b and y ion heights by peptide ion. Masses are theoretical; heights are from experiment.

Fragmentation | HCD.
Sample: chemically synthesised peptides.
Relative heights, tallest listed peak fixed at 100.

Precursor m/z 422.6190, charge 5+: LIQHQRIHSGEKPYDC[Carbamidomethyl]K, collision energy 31
147.113 42 y1
307.143 98 y2
341.647 70 y5^2
497.245 13 y12^3
539.932 21 y13^3
542.242 16 y9^2
585.234 31 y4
585.618 100 y14^3
628.304 17 y15^3
682.286 58 y5

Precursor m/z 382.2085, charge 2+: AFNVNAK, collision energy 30
147.113 30 y1
218.150 24 y2
219.113 27 b2
332.193 70 y3
333.156 3 b3
346.690 4 y6^2
431.261 31 y4
432.224 4 b4
545.304 100 y5
692.373 20 y6

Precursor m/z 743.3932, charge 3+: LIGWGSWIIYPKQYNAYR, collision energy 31
175.119 12 y1
227.175 30 b2
284.197 7 b3
338.182 5 y2
520.270 9 y8^2
601.801 11 y9^2
686.326 7 y5
714.885 14 y11^2
800.409 11 b7
807.925 10 y12^2
814.384 10 y6
851.441 10 y13^2
853.459 8 b14^2
879.952 37 y14^2
942.479 10 y7
972.991 15 y15^2
1001.502 100 y16^2
1039.532 49 y8
1202.595 43 y9
1315.679 24 y10
1428.763 8 y11

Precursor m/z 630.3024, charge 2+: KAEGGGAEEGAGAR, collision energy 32
175.119 8 y1
200.139 10 b2
329.182 7 b3
431.236 19 y5
560.279 9 y6
689.321 11 y7
760.358 6 y8
817.380 10 y9
874.401 32 y10
931.423 81 y11
1060.465 92 y12
1131.503 100 y13

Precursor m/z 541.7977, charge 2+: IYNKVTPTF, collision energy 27
166.086 45 y1
267.134 12 y2
277.155 31 b2
364.187 50 y3
391.198 5 b3
408.734 8 b7^2
459.258 7 b8^2
465.234 16 y4
485.256 3 y8^2
519.293 7 b4
564.303 1 y5
618.361 12 b5
692.398 12 y6
719.409 47 b6
806.441 100 y7
816.461 4 b7
917.509 23 b8
969.504 64 y8

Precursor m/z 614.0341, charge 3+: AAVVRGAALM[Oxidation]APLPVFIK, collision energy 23
147.113 6 y1
242.150 2 b3
260.197 3 y2
313.193 1 b7^2
341.218 1 b4
348.711 4 b8^2
405.253 17 b9^2
407.265 55 y3
442.784 14 y8^2
478.771 100 b10^2
497.319 1 b5
514.289 52 b11^2
516.302 16 y9^2
562.816 4 b12^2
572.844 5 y10^2
603.386 23 y5
619.358 6 b13^2
625.378 5 b7
696.415 17 b8
716.471 4 y6
717.419 2 b15^2
750.442 2 y14^2
790.953 3 b16^2
809.499 28 b9
813.523 95 y7
847.495 2 b17^2
884.560 33 y8
956.535 8 b10
1027.572 17 b11
1031.596 6 y9

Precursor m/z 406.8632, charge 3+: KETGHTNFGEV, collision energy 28
118.086 80 y1
258.145 2 b2
359.193 2 b3
384.685 47 b7^2
458.220 33 b8^2
486.730 100 b9^2
551.252 82 b10^2
553.273 11 b5
654.321 4 b6
768.363 9 b7
915.432 2 b8
972.453 10 b9

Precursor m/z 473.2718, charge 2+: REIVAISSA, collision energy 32
177.087 47 y2
249.655 1 b4^2
264.119 12 y3
285.174 4 b5^2
286.151 1 b2
341.716 1 b6^2
377.203 1 y4
385.232 3 b7^2
399.235 5 b3
448.240 1 y5
498.303 22 b4
569.341 100 b5
682.425 56 b6
769.457 28 b7
856.489 3 b8

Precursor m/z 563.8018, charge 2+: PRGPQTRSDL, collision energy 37
132.102 3 y1
247.129 4 y2
254.161 39 b2
268.651 5 b5^2
311.183 4 b3
397.225 15 b7^2
440.741 10 b8^2
498.254 100 b9^2
515.275 10 y9^2
536.294 14 b5
591.310 4 y5
637.342 4 b6
816.421 16 y7
873.442 82 y8

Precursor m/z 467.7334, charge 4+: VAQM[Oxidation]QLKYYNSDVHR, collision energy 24
156.593 2 y2^2
171.113 23 b2
175.119 4 y1
206.127 14 y3^2
263.640 1 y4^2
299.171 2 b3
307.156 5 y5^2
312.178 9 y2
351.830 1 y8^3
364.178 3 y6^2
394.528 1 y9^3
408.226 1 b7^2
411.246 10 y3
432.223 1 y10^3
445.709 4 y7^2
446.207 2 b4
474.909 1 y11^3
489.758 2 b8^2
523.921 15 y12^3
526.273 8 y4
527.241 6 y8^2
565.272 1 b14^3
566.607 72 y13^3
571.289 2 b9^2
574.265 1 b5
590.286 100 y14^3
591.289 13 y9^2
613.305 9 y5
628.311 3 b10^2
647.831 4 y10^2
671.827 1 b11^2
687.349 1 b6
711.860 5 y11^2
727.348 6 y6
729.340 3 b12^2
785.378 13 y12^2
815.444 1 b7
890.411 1 y7
978.508 1 b8
1053.475 1 y8
1141.571 1 b9

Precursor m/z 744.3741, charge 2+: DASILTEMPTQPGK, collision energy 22
147.113 4 y1
187.071 6 b2
204.134 2 y2
274.103 20 b3
301.187 100 y3
387.187 31 b4
429.246 1 y4
500.271 24 b5
551.284 2 y10^2
601.319 11 b6
607.826 4 y11^2
627.346 61 y6
651.342 6 y12^2
730.362 14 b7
758.387 39 y7
861.402 21 b8
887.429 38 y8
988.477 88 y9
1101.561 68 y10
1187.561 20 b11
1214.645 4 y11
1301.677 2 y12

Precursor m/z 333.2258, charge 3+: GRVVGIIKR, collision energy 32
152.111 1 y2^2
175.119 63 y1
208.653 5 y3^2
214.130 36 b2
265.195 2 y4^2
293.705 2 y5^2
303.214 57 y2
313.198 25 b3
343.240 1 y6^2
412.267 8 b4
416.298 77 y3
469.288 100 b5
529.382 7 y4
582.372 15 b6
586.404 19 y5
685.472 2 y6
695.456 1 b7

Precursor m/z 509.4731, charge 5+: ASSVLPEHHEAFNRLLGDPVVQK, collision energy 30
147.113 27 y1
159.076 20 b2
246.108 3 b3
275.171 19 y2
285.684 17 y5^2
345.177 6 b4
374.240 58 y3
473.308 12 y4
570.361 35 y5
574.981 6 y15^3
620.667 24 y16^3
658.666 10 b18^3
684.356 6 b7
693.399 5 y12^2
696.032 100 y18^3
728.917 8 y13^2
733.727 45 y19^3
766.750 6 y20^3
793.438 9 y14^2
861.968 9 y15^2
987.495 11 b18^2